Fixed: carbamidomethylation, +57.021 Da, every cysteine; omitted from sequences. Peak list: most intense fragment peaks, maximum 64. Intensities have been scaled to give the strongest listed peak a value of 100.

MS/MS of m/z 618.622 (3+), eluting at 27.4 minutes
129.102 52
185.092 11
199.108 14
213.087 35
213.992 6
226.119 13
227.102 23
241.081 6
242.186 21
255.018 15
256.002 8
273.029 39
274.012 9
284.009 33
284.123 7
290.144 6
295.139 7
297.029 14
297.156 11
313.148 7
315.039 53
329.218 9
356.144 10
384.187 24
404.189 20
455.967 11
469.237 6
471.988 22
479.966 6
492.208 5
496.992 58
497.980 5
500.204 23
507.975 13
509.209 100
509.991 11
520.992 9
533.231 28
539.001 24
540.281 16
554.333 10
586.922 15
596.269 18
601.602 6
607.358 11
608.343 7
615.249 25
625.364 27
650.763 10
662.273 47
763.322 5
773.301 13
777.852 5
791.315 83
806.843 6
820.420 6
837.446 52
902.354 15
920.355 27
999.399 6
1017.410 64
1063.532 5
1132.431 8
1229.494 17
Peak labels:
| m/z | ion |
|---|---|
| 290.144 | y2+ +RD |
| 404.189 | y3+ +N |
| 533.231 | y4+ +E |
| 662.273 | y5+ +E |
| 791.315 | y6+ +E |
| 920.355 | y7+ +E |
| 1017.410 | y8+ +P |
| 509.209 | y8++ |
| 1132.431 | y9+ +D |
| 1229.494 | y10+ +P |
| 615.249 | y10++ |
| 650.763 | y11++ +A |
| 763.322 | y13++ +PQ |
| 806.843 | y14++ +S |
| 242.186 | b2+ +LK |
| 329.218 | b3+ +S |
| 554.333 | b5+ +PQ |
| 625.364 | b6+ +A |
| 837.446 | b8+ +PD |
| 1063.532 | b10+ +PE |
| 773.301 | y6-H2O+ |
| 902.354 | y7-H2O+ |
| 999.399 | y8-H2O+ |
| 500.204 | y8-H2O++ |
| 607.358 | b6-H2O+ |
| 608.343 | b6-NH3+ |
| 820.420 | b8-NH3+ |
| 185.092 | internal SP |
| 199.108 | internal PE-CO |
| 213.087 | internal PD |
| 226.119 | internal PQ |
| 227.102 | internal PE |
| 284.123 | internal APD |
| 295.139 | internal SPQ-H2O |
| 297.156 | internal PQA |
| 313.148 | internal SPQ |
| 356.144 | internal PEE |
| 384.187 | internal SPQA |
Candidate: LKSPQAPDPEEEENRD - 0.99
Theoretical neutral mass: 1852.8439 Da
Intensity explained: 64%
Bond coverage: 12 of 15
Protein match: Fanconi anemia group E protein (FANCE, Q9HB96)
Position in protein: 178-193
Organism: Homo sapiens
Neutral mass: 1852.844 Da

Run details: This sample is of Homo sapiens origin. Precursors were fragmented using HCD.